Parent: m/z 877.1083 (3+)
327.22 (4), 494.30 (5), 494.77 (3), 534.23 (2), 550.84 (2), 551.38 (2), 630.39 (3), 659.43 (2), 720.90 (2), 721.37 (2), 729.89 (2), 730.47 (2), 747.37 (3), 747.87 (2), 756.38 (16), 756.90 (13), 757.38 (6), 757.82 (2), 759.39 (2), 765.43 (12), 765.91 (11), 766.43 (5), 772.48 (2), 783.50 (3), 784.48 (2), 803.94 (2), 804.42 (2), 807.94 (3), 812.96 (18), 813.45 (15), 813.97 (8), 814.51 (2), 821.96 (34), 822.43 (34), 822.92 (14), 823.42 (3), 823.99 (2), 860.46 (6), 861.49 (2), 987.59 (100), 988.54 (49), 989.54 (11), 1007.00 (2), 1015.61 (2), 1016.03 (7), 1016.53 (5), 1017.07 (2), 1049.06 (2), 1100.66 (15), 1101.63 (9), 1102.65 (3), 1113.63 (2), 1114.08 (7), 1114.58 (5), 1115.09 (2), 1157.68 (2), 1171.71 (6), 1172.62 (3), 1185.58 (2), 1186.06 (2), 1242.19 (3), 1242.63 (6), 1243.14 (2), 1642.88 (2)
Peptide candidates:
1. TESSEPTKPTIDATALPDDASELLK, 90%
Modified residues: none | Mass error: +0.5 ppm | Intensity explained: 55% | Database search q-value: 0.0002 | Source protein: Uncharacterized protein (Blon_2193, B7GN98) | Location: 59-83
Identified fragments:
494.30 y9 2+
534.23 b5
550.84 y10 2+
756.38 b15-H2O 2+
765.43 b15 2+
812.96 b16-H2O 2+
821.96 b16 2+
860.46 b8
861.49 b8 isotope
987.59 y9
988.54 y9 isotope
1100.66 y10
1101.63 y10 isotope
1242.19 b24 2+
1642.88 b16

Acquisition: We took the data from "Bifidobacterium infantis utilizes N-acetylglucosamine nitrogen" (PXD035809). The study covers Bifidobacterium longum subsp. infantis and Bifidobacterium longum subsp. infantis ATCC 15697 = JCM 1222 = DSM 20088. Mid-exponential cell pellets, PBS-washed, lysed in SDS and sonicated; S-Trap reduction, alkylation and trypsin digestion; ZipTip C18 cleanup; Easy-nLC 1000 nanoLC on Orbitrap Fusion, label-free, PEAKS search with 15N as a variable modification. Sample conditions: strain: ATCC 15697 (UMA 272); material: cells; medium: modified MRS with L-cysteine 0.03% only; time: mid-exponential phase. Protease used: trypsin. Instrument of acquisition: Orbitrap Fusion. Expect fragment mass errors of up to 0.5 m/z.